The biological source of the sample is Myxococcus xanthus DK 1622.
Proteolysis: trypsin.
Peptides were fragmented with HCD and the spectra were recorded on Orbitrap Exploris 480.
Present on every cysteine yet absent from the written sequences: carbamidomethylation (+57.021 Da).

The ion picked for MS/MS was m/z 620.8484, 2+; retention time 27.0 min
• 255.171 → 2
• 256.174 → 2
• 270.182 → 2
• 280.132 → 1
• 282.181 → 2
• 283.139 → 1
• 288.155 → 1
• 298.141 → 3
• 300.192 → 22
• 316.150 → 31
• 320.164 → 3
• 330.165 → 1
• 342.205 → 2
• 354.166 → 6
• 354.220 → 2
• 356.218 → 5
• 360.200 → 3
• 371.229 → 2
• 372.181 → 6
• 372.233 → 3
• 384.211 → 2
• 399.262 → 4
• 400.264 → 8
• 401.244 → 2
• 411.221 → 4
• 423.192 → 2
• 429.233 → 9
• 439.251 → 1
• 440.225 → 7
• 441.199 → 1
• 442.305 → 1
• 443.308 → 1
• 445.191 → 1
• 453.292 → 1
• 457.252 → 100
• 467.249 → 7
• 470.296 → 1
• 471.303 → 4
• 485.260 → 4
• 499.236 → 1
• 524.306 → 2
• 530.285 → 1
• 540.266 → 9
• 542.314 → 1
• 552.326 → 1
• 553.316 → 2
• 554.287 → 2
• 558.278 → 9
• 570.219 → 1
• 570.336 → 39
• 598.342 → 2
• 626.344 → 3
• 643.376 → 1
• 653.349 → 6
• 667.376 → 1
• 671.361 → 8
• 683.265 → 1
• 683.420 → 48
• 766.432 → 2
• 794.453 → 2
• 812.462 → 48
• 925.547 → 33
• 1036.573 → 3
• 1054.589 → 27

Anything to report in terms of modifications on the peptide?
No reportable modification.

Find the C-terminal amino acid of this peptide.
Residue: arginine (R).

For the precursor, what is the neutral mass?
Taking the proton mass 1.00728 off the m/z and then multiplying by 2 gives 1239.682 Da.

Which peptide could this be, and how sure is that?
SVELELLPGQR - confident

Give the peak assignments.
283.139 -> internal PGQ | 288.155 -> a3 | 298.141 -> b3-H2O | 316.150 -> b3 | 342.205 -> internal VEL | 356.218 -> internal LEL | 360.200 -> y3 | 411.221 -> b4-H2O | 429.233 -> b4 | 440.225 -> y4-NH3 | 457.252 -> y4 | 485.260 -> internal ELEL | 530.285 -> a5 | 540.266 -> b5-H2O | 558.278 -> b5 | 570.336 -> y5 | 653.349 -> b6-H2O | 671.361 -> b6 | 683.420 -> y6 | 766.432 -> b7-H2O | 794.453 -> y7-H2O | 812.462 -> y7 | 925.547 -> y8 | 1036.573 -> y9-H2O | 1054.589 -> y9

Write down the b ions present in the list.
b3, b4, b5 and b6.

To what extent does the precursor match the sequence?
The error is 0.0 ppm, given a calculated m/z of 620.8484.